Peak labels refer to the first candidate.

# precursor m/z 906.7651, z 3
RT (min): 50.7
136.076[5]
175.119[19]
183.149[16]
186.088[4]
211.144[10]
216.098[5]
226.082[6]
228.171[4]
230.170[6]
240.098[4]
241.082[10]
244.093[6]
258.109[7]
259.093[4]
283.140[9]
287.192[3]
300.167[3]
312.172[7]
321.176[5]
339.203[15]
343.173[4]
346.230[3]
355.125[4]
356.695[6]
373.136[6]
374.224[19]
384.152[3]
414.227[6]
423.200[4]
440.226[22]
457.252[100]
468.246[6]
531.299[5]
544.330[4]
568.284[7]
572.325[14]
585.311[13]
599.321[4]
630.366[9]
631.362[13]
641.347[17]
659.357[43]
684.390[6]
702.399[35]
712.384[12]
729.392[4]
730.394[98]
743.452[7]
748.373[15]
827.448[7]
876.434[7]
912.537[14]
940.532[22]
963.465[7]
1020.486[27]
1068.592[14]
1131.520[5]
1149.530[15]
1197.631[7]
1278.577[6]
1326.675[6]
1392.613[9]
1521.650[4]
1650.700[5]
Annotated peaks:
y1 175.119
y4 457.252
y5 585.311
y6 748.373
y7 876.434
y8 963.465
y9 1020.486
y10 1149.530
y11 1278.577
y12 1392.613
y13 1521.650
y14 1650.700
b1 287.192
b2 374.224
b4 572.325
b5 659.357
b6 730.394
b7 827.448
b8 940.532
b9 1068.592
b10 1197.631
b11 1326.675
y3-NH3 343.173
y4-NH3 440.226
y5-NH3 568.284
y10-H2O 1131.520
b5-H2O 641.347
b6-H2O 712.384
a2 346.230
a4 544.330
a5 631.362
a6 702.399
a8 912.537
PI-CO internal 183.149
GQ internal 186.088
PI internal 211.144
SQ internal 216.098
EN-H2O internal 226.082
QE-H2O internal 240.098
EE-H2O internal 241.082
EN internal 244.093
QE internal 258.109
EE internal 259.093
QPG internal 283.140
PIQ internal 339.203
EEN-H2O internal 355.125
EEN internal 373.136
PIQE internal 468.246
Y immonium 136.076
intact tag 230.170
Shortlist:
* (tmt)-GSPTSAPIQEENEEGSQYQPGQR: 0.99
Elemental formula: C110[13C]4H177N32[15N]O44
Calculated mass: 2717.2732 Da
Cleavages seen: 19 of 22
Stretches of unproven order: P3-T4, P20-Q22

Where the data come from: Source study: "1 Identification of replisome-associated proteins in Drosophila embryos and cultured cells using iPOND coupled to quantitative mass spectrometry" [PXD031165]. Taxonomy: Drosophila melanogaster. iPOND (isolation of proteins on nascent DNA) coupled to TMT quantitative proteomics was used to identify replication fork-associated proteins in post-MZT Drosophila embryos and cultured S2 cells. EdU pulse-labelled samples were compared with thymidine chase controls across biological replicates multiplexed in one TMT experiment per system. EdU pulse (about 10 min) or thymidine chase (30 min), formaldehyde fixation, click biotinylation, streptavidin capture; trypsin digestion, TMT10plex labelling, MudPIT LC-MS/MS on Exploris 480 (embryos) or Q Exactive HF (S2 cells), Proteome Discoverer search results. Sample details: extract: iPOND streptavidin pull-down of EdU-labelled nascent chromatin; multiplexed conditions: EdU pulse and thymidine chase replicates. Protease for the digest: trypsin. Frag. method: HCD.